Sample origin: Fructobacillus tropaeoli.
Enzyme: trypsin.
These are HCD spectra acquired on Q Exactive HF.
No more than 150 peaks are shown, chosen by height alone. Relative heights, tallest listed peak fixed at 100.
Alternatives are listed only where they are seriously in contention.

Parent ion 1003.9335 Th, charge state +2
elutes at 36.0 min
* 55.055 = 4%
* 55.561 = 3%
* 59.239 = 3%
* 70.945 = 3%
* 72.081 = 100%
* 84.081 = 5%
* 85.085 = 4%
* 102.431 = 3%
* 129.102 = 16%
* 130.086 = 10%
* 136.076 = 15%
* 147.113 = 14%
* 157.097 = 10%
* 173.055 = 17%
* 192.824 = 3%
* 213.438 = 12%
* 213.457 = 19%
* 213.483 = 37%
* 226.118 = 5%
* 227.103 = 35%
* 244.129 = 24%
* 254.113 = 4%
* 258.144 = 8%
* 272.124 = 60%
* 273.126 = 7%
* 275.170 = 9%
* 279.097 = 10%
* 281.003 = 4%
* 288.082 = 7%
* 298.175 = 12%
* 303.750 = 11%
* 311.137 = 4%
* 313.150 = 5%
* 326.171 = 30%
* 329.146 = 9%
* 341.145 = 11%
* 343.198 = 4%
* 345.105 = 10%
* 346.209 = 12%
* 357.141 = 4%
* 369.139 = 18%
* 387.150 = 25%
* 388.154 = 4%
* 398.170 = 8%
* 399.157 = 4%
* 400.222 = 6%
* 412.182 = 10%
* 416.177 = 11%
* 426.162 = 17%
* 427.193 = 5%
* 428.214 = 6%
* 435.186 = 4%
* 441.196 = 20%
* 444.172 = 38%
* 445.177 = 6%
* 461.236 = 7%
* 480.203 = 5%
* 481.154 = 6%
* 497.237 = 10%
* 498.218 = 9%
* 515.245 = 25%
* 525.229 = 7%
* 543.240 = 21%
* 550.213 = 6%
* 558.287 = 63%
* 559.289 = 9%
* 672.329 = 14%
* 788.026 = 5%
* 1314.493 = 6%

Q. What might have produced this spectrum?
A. N(deam)GVDGVYDSDPNTNPDAQK [99%]

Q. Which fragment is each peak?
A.
y1	147.113
y2	275.170
y3	346.209
y4	461.236
y5	558.287
y6	672.329
b2	173.055
b3	272.124
b4	387.150
b5	444.172
b6	543.240
y1-H2O	129.102
y1-NH3	130.086
y2-NH3	258.144
b3-H2O	254.113
b4-H2O	369.139
b5-H2O	426.162
b6-H2O	525.229
a3	244.129
a5	416.177
a6	515.245
int(GV)	157.097
int(YD)	279.097
int(PNT)	313.150
int(GVDG)	329.146
int(NPDA)	398.170
int(PDAQ)	412.182
int(PNTN)	427.193
int(DGVY)	435.186
int(YDSD)	481.154
immonium V	72.081
immonium K-NH3	84.081
immonium Y	136.076
b3 13C	273.126
b4 13C	388.154
b5 13C	445.177
y5 13C	559.289